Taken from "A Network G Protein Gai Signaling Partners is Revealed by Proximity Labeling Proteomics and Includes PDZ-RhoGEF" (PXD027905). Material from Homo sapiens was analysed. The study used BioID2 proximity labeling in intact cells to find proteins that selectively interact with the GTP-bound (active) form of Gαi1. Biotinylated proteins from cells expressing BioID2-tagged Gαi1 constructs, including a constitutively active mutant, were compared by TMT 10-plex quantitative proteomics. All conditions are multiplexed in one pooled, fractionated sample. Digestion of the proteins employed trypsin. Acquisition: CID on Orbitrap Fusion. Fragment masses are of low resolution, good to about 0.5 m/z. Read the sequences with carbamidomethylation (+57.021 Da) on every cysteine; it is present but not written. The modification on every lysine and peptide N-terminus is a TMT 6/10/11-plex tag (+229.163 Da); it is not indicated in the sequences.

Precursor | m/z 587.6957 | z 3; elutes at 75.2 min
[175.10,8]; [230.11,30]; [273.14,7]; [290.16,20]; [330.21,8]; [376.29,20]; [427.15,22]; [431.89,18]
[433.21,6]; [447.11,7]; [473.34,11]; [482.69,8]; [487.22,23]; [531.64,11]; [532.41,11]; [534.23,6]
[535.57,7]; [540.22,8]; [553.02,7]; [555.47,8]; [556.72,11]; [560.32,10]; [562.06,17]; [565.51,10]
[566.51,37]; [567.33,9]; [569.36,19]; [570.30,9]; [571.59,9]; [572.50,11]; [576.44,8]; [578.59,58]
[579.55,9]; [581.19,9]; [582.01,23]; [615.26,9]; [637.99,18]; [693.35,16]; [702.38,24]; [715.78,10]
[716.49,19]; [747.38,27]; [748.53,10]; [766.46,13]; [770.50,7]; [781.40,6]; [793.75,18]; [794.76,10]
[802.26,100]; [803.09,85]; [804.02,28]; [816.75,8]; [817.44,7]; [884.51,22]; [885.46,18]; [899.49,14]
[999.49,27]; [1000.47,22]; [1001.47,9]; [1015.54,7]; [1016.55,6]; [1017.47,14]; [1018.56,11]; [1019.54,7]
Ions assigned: 702.38 is y8^2, 487.22 is b2, 376.29 is y1, 637.99 is y7^2, 431.89 is y3^2, 693.35 is b8^2 or y8-H2O^2, 899.49 is b6, 572.50 is a3 or y6-H2O^2, 330.21 is a1, 770.50 is b5
Call: QEIVAEKEK (0.90)
Mods: only the fixed ones
Chemical formula: C70[13C]12H140N15[15N]3O23
Theoretical neutral mass: 1760.0652 Da
Mass error: +0.0 ppm
Matched intensity: 15%
Bond coverage: 5 of 8
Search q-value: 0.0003
Protein match: Coronin-1C (CORO1C, Q9ULV4)
Position in protein: 206-214
Organism: Homo sapiens
Stretches of unproven order: I3-A5, K7-E8